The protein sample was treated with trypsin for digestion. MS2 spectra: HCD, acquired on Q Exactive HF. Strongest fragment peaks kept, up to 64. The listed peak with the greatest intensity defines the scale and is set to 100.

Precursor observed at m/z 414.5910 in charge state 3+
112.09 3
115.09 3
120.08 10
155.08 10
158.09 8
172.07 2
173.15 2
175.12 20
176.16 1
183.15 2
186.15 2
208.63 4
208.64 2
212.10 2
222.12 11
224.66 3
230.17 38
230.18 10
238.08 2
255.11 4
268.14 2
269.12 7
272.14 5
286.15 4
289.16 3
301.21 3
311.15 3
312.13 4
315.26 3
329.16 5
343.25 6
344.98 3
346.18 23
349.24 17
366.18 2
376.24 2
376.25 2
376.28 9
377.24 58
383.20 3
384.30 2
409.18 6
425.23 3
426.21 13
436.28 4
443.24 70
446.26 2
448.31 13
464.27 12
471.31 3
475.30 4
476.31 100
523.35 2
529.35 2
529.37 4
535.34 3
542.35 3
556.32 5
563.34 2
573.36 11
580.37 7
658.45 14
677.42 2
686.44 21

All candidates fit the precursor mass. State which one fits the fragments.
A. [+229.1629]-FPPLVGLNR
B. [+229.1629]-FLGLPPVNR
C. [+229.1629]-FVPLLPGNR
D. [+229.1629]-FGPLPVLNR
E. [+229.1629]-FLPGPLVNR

Candidate C, [+229.1629]-FVPLLPGNR. The matched b and y ions number 3 for A, 3 for B, 10 for C, 3 for D and 3 for E.

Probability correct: 0.99
Fragment annotation:
ion	m/z
immonium R-17	112.09
immonium F	120.08
internal PG	155.08
y1-17	158.09
internal GN	172.07
y1	175.12
y4(2+)	222.12
tag ion	230.17
internal PGN	269.12
y2-17	272.14
y2	289.16
y3-17	329.16
y3	346.18
a1	349.24
b1	377.24
y4-18	425.23
y4-17	426.21
y4	443.24
a2	448.31
b2	476.31
y5	556.32
b3	573.36
a4	658.45
b4	686.44